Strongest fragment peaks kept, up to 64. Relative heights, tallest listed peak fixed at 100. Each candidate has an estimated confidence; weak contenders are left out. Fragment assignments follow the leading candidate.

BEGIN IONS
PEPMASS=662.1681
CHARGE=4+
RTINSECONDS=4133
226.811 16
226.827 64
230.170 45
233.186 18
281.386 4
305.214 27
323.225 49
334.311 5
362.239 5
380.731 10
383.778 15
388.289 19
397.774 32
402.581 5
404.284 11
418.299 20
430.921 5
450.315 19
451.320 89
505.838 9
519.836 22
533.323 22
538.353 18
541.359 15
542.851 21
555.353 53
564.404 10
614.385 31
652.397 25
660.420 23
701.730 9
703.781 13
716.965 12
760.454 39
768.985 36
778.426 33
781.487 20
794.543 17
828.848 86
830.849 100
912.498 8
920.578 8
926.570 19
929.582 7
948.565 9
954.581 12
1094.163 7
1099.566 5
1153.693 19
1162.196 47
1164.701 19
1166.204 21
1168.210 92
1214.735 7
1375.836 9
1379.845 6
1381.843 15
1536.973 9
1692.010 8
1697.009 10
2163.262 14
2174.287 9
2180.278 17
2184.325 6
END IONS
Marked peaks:
m/z 451.320: y1 +K(tmtpro)
m/z 538.353: y2 +S
m/z 652.397: y3 +N
m/z 542.851: y4^2+ +K(tmtpro)
m/z 1536.973: y8
m/z 768.985: y8^2+
m/z 926.570: y11^2+ +PFA
m/z 362.239: b1 +(tmtpro)-G
m/z 794.543: b2 +K(tmtpro)
m/z 397.774: b2^2+
m/z 519.836: b4^2+ +PF
m/z 555.353: b5^2+ +A
m/z 660.420: b7^2+ +PL
m/z 716.965: b8^2+ +L
m/z 781.487: b9^2+ +E
m/z 305.214: whole tag
Likeliest peptide: (tmtpro)-GK(tmtpro)PFAPLLEK(tmtpro)NSK(tmtpro)
Match probability: 0.99
Mods: a TMTpro tag on the N-terminus, a TMTpro tag on K2, a TMTpro tag on K10 and a TMTpro tag on K13; Chemical formula: C98[13C]28H209N21[15N]8O30; Calculated monoisotopic mass: 2644.6422 Da; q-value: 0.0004; Precursor neutral mass: 2644.643 Da; Order taken from the database: P3-F4, P6-L7

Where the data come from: Cleaved with trypsin. The measurements were made on Orbitrap Fusion Lumos.